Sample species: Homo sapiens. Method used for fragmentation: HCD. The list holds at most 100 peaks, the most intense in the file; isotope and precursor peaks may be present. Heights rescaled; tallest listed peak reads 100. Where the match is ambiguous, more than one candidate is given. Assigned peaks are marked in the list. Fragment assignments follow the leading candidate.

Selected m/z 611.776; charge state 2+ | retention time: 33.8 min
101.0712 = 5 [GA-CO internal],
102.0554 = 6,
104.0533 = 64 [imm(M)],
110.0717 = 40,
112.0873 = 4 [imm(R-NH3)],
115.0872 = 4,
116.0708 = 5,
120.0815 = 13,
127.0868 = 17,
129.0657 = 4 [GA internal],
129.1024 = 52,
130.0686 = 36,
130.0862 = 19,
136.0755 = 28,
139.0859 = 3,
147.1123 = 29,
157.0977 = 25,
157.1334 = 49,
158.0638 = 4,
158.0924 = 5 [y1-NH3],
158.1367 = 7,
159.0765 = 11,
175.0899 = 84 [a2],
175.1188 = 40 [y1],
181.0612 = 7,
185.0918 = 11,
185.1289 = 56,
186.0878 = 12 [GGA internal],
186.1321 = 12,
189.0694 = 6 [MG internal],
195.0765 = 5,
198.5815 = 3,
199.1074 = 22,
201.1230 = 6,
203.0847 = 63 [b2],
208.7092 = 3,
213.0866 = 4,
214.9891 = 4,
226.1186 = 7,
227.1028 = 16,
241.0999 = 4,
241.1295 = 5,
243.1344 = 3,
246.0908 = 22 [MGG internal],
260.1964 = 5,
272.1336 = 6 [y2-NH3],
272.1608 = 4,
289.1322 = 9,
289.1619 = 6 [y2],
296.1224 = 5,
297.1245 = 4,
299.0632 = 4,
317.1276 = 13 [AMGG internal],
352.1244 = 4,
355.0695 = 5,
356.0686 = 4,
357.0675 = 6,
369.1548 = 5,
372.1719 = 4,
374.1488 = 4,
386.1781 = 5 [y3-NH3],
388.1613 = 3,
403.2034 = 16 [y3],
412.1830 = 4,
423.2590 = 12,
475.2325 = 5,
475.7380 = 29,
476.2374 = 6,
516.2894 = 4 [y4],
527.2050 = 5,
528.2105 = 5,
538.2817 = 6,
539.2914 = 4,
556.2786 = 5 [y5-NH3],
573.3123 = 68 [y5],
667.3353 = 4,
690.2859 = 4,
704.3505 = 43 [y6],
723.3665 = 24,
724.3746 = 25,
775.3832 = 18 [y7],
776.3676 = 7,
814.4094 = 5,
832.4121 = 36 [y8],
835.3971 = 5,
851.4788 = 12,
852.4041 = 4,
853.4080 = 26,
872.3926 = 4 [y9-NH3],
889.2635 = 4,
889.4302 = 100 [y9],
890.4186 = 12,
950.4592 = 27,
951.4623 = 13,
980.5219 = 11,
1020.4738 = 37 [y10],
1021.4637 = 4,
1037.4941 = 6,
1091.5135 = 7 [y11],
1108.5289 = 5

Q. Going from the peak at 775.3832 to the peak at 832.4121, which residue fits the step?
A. Delta = 57.0289; match: glycine (G) (residue mass 57.0215).

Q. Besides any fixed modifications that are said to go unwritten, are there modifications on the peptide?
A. The answer is no.

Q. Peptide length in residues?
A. 12 residues in total.

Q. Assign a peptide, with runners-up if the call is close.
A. MAMGGAMGINNR
Confidence in the match: very high